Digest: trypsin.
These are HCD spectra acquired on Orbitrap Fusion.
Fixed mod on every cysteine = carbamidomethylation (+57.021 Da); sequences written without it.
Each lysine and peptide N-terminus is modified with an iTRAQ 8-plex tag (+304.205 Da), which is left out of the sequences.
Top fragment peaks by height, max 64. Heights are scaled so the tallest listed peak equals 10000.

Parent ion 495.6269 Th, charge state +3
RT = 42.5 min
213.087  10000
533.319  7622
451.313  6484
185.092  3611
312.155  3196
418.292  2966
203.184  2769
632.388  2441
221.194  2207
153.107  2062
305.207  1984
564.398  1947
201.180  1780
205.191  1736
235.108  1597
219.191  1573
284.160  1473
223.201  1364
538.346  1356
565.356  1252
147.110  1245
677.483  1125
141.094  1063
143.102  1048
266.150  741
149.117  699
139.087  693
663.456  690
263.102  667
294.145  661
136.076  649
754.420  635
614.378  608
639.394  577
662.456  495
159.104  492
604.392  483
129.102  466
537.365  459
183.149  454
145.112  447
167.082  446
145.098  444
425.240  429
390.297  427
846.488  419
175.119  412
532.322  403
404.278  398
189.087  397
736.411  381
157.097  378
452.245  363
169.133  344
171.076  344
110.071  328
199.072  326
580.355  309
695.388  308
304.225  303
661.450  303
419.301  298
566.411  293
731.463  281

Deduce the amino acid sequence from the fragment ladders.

For precursor m/z 495.6269 and charge 3+: neutral mass 1483.859 Da.

We read the y series from the C-terminus, starting from water plus a proton (19.018):
y1 451.313: +432.295 = K(+304.21)
y2 538.346: +87.033 = S
y3 639.394: +101.048 = T
y4 754.420: +115.026 = D
From the final y ion to the full peptide (MH+): 730.45 = an unassigned stretch

The b ions, taken from the N-terminus, build up from a proton (1.007):
b1 418.292: +417.285 = L/I with the terminal +304.21
b2 533.319: +115.027 = D
b3 632.388: +99.069 = V
b4 731.463: +99.075 = V
b5 846.488: +115.025 = D
From the last b ion to the whole peptide (MH+ - H2O): 620.37 = an unassigned stretch

The match is LDVVDTSK (calculated mass 1483.871 Da). These steps cannot tell L from I.

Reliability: almost certain
Peak annotations: 533.319 [b2] | 451.313 [y1] | 418.292 [b1] | 632.388 [b3] | 538.346 [y2] | 754.420 [y4] | 614.378 [b3-H2O] | 639.394 [y3] | 604.392 [a3] | 390.297 [a1] | 846.488 [b5] | 736.411 [y4-H2O] | 731.463 [b4]